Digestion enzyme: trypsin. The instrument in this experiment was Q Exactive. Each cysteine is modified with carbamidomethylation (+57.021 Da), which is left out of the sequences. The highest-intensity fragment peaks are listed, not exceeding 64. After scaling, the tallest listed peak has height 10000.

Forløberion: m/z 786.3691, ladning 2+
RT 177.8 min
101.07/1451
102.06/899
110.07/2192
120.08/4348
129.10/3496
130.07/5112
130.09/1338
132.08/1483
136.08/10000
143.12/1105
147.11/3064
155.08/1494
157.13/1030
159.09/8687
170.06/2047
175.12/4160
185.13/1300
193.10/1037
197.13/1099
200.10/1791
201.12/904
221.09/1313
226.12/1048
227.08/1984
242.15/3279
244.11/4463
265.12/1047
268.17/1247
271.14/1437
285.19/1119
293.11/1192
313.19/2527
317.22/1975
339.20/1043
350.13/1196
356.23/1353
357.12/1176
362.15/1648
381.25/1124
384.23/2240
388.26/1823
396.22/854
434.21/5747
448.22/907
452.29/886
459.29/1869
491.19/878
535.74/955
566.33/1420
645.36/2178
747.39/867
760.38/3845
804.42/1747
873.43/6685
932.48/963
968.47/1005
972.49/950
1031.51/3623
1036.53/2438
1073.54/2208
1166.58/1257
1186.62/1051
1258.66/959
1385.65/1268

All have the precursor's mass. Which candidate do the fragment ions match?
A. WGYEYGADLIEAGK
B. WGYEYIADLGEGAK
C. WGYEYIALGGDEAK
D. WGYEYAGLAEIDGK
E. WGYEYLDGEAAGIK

E fits best.

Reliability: 0.99
What each peak is: y1 at 147.11; y3 at 317.22; y4 at 388.26; y5 at 459.29; y7 at 645.36; y8 at 760.38; y10 at 1036.53; y13 at 1385.65; b2 at 244.11; y1-H2O at 129.10; y1-NH3 at 130.09; int. AAG at 200.10; int. AGI at 242.15; int. AAGI at 313.19; int. GYE at 350.13; immonium E at 102.06; immonium Y at 136.08; immonium W at 159.09